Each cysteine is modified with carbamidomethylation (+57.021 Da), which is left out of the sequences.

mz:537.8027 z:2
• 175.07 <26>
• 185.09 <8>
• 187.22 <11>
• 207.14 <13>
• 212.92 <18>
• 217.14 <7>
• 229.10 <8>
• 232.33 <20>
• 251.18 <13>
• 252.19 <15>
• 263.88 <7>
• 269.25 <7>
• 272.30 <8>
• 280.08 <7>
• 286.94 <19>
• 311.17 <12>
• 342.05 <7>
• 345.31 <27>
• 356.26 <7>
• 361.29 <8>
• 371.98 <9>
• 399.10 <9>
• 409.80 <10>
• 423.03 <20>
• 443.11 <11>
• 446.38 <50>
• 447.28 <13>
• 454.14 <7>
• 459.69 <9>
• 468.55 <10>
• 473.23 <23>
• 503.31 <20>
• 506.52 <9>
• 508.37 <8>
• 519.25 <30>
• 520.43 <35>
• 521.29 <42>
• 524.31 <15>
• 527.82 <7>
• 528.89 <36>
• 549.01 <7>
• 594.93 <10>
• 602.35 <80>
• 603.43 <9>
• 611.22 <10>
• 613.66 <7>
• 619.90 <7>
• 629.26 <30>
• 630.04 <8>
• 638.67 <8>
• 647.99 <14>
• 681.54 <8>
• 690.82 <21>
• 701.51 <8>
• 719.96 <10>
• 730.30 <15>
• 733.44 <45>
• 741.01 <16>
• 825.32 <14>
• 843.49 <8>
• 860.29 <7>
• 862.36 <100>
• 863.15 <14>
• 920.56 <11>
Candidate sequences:
#1 LVEMGVTLGR - high, 99%
Formula: C46H83N13O14S
Bond coverage: 7 of 9
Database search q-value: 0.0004
Precursor neutral mass: 1073.591 Da
Order taken from the database: L1-V2, G5-V6
Explained peaks: y1+ (175.07), a2+ (185.09), y2+ (232.33), b3+ (342.05), y3+ (345.31), y4+ (446.38), y4+ isotope (447.28), b4+ (473.23), parent-H2O++ (528.89), y6+ (602.35), y6+ isotope (603.43), b6-H2O+ (611.22), b6+ (629.26), b7+ (730.30), y7+ (733.44), b8+ (843.49), y8+ (862.36)

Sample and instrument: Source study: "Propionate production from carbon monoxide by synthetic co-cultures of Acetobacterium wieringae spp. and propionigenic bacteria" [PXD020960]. Species in the dataset: Acetobacterium wieringae and Anaerotignum neopropionicum DSM 3847. The sample: strain: Acetobacterium wieringae strain JM + Anaerotignum neopropionicum DSM 3847; material: cell pellet; treatment: carbon monoxide with 20 mM acetate; medium: basal medium with 1 mM formate, 0.1 g/L yeast extract, 20 mM acetate, CO/N2/CO2 (50:30:20) headspace; time: day 15; extract: SDS lysate, in-gel trypsin digest; fraction: gel slice 1. Protease used: trypsin. Instrument = LTQ Orbitrap; fragmentation = CID. Low-resolution MS/MS; allow 0.5 m/z on fragment masses.